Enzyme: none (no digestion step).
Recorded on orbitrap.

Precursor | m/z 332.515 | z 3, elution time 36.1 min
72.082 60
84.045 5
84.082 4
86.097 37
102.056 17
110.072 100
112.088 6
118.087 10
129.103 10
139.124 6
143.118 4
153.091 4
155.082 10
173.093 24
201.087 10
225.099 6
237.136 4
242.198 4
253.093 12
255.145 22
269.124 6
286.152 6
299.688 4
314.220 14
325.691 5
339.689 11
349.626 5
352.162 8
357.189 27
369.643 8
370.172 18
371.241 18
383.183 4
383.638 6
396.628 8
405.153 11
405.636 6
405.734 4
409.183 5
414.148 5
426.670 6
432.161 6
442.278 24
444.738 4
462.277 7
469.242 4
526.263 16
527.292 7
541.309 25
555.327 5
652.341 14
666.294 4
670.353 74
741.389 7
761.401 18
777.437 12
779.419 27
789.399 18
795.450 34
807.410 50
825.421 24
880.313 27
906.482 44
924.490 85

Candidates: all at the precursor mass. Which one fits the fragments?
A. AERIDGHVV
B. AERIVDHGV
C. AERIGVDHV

Choice C (AERIGVDHV). Matched fragment ions of the b and y series: 6 for A, 6 for B and 11 for C.

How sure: 0.99
Fragment annotation:
immonium V: 72.082
immonium E-H2O: 84.045
immonium L/I: 86.097
immonium E: 102.056
immonium H: 110.072
immonium R-NH3: 112.088
y(1): 118.087
a(2): 173.093
b(2): 201.087
internal DH-CO: 225.099
y(2)-H2O: 237.136
internal DH: 253.093
y(2): 255.145
internal ER: 286.152
y(3)-H2O: 352.162
b(3): 357.189
y(3): 370.172
internal GVDH: 409.183
y(4): 469.242
y(5): 526.263
b(5): 527.292
b(7): 741.389
y(7)-H2O: 777.437
y(7): 795.450
y(8)-H2O: 906.482
y(8): 924.490